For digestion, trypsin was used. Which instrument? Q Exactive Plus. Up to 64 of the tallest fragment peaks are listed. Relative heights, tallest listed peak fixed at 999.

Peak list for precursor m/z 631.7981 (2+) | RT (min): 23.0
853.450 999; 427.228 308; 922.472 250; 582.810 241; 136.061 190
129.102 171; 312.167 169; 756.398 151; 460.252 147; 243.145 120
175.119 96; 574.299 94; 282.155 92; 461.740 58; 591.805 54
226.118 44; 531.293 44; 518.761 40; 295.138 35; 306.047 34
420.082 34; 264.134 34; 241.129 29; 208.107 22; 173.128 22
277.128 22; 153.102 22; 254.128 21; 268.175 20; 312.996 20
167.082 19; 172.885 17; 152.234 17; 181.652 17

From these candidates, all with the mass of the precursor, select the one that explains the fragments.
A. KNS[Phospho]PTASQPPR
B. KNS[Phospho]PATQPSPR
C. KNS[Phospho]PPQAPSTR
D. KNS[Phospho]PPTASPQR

(C)

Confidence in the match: 0.99
Fragment assignments:
175.119 y1
226.118 b2-NH3
243.145 b2
312.167 b3-H3PO4
427.228 y8^2+
460.252 y4
461.740 y9-H3PO4^2+
518.761 y10-H3PO4^2+
531.293 y5
582.810 p-H3PO4^2+
756.398 y7
853.450 y8
922.472 y9-H3PO4